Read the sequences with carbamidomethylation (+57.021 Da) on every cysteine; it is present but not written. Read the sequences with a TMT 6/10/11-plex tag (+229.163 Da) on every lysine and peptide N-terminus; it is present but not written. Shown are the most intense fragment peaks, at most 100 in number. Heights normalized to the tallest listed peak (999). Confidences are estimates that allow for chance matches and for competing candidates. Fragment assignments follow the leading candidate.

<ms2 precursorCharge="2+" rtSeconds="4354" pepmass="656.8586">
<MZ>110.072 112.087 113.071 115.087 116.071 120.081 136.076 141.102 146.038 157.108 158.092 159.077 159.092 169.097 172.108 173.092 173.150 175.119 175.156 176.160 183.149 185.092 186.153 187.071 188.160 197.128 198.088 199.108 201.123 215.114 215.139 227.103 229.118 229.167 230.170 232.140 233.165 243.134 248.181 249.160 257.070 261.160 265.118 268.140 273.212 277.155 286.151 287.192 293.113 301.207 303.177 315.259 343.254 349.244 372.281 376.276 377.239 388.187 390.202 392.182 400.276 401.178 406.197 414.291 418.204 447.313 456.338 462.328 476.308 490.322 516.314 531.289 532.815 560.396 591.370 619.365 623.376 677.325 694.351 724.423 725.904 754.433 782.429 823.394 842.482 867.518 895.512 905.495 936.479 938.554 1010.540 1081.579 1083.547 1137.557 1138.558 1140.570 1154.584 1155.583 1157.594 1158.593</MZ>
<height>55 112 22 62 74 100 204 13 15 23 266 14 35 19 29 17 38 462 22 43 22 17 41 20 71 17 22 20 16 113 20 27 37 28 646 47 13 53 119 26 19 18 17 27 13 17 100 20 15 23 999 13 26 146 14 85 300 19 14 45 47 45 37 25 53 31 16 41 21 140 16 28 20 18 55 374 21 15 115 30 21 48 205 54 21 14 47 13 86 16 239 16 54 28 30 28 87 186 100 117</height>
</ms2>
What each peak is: y1 +R 175.12, y2 +G 232.14, y3 +A 303.18, y4 +D 418.20, y5 +L 531.29, y6 +Y 694.35, y7 +E 823.39, y8 +L 936.48, b1 +F 377.24, b2 +L 490.32, b3 +E 619.37, b4 +Y 782.43, b5 +L 895.51, b6 +D 1010.54, b7 +A 1081.58, y1-H2O 157.11, y1-NH3 158.09, y2-NH3 215.11, y3-NH3 286.15, y4-NH3 401.18, y6-NH3 677.33, a1 349.24, a2 462.33, a3 591.37, a4 754.43, a5 867.52, int. DA-CO 159.08, int. DA 187.07, int. LD-CO 201.12, int. LE-CO 215.14, int. LD 229.12, int. LE 243.13, int. YL-CO 249.16, int. EY-CO 265.12, int. YL 277.16, int. EY 293.11, int. LEY-H2O 388.19, int. YLD 392.18, int. LEY 406.20, imm. R-NH3 112.09, imm. F 120.08, imm. Y 136.08, tag ion 230.17
Top hit: FLEYLDAGR 99%
Modifications: only the fixed ones
Error: +0.0 ppm
Explained intensity: 73%
Bond coverage: 8 of 8
Protein: ATP-dependent zinc metalloprotease FtsH (ftsH, Q31PP7)
Taxon: Synechococcus elongatus
Precursor neutral mass: 1311.703 Da
Residues the ladder does not order: none

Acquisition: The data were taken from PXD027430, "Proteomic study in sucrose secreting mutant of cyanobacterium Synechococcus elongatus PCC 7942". The sample originates from Synechococcus elongatus PCC 7942 = FACHB-805. Conditions of this sample: strain: PCC 7942. The proteins underwent trypsin digestion. MS used: Q Exactive HF.